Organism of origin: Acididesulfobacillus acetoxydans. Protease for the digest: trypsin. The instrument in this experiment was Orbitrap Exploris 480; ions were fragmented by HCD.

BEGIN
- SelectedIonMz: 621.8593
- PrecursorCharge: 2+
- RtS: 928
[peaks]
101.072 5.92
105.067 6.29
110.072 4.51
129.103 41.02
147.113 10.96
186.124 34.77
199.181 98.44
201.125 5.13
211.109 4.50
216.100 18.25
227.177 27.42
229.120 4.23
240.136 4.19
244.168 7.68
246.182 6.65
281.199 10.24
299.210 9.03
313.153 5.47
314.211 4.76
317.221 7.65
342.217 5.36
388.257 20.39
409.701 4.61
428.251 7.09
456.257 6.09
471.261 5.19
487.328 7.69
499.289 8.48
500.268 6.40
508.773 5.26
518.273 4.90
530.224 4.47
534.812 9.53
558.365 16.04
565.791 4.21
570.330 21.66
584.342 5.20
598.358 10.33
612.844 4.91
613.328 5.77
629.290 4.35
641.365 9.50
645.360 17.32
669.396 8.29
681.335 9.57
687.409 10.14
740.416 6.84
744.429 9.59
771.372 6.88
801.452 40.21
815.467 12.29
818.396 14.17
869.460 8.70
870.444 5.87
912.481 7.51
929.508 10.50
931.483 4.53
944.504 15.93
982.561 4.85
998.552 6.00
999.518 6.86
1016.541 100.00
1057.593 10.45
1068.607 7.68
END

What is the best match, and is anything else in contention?
LISQNEAVAAVK
Confidence: 99%
Other contenders: -

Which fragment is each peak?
{"101.07": "immonium Q", "129.10": "y1-H2O", "147.11": "y1", "199.18": "a2", "201.13": "IS internal", "216.10": "SQ internal", "227.18": "b2", "246.18": "y2", "299.21": "y3-H2O", "314.21": "b3", "317.22": "y3", "388.26": "y4", "456.26": "y9-H2O^2+", "487.33": "y5", "500.27": "y10-NH3^2+", "508.77": "y10^2+", "558.37": "y6", "669.40": "y7-H2O", "687.41": "y7", "801.45": "y8", "912.48": "y9-NH3", "929.51": "y9", "999.52": "y10-NH3", "1016.54": "y10"}

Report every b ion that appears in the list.
b2 and b3.

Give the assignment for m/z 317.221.
The peak at m/z 317.221 is assigned to y3, which represents the last 3 residues (AVK), charge 1+.

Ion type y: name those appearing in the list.
y1, y2, y3, y4, y5, y6, y7, y8, y9 and y10.